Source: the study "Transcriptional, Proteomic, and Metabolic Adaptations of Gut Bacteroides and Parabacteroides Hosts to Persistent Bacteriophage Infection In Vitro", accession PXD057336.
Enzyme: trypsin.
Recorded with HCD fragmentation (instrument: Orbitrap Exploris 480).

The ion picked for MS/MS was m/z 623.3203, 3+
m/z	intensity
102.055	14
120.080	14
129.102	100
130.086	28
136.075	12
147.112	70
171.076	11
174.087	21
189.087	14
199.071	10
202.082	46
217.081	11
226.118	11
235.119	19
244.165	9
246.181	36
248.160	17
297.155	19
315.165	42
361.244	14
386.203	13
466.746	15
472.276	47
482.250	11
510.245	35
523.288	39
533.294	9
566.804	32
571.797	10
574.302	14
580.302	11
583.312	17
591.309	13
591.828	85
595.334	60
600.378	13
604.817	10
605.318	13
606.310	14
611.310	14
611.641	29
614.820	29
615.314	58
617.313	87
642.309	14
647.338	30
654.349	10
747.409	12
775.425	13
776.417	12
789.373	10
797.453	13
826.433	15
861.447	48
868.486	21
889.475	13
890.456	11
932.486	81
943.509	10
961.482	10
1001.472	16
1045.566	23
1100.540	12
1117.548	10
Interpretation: ESTDKVFTANKNGDLTK
Probability correct: 0.99
Modified residues: none; Elemental formula: C79H130N22O30; Intensity explained: 40%; Cleavages seen: 11 of 16; Source protein: Transcription termination factor Rho (rho, A0A412YG08); Protein's organism: Bacteroides intestinalis; Observed mass: 1866.939 Da; Residues whose order the peaks leave open: T3-K5, F7-A9, G13-D14
Ions assigned:
y1-H2O	129.102
parent-H2O^3	617.313
y1	147.112
y16-NH3^2	861.447
y6-H2O^2	315.165
y6	647.338
y1-NH3	130.086
y2	248.160
y15^2	826.433
a1	102.055
y3	361.244
Imm-F	120.080
b6-H2O	642.309
a2	189.087
b11^2	611.310
y8	889.475
y7	775.425
y11^2 isotope	605.318
b2	217.081
y16^3	580.302
b7-H2O	789.373
y11^2	604.817
y12^2	654.349
b2-H2O	199.071
y5	533.294
Probably mixed in: NSLANM(ox)KPEVK/2 at m/z 623.83, with b2 202.082, y2 246.181, b4 386.203, y4 472.276, y6 747.409, y8 932.486, b9 1001.472, y9 1045.566, b10 1100.540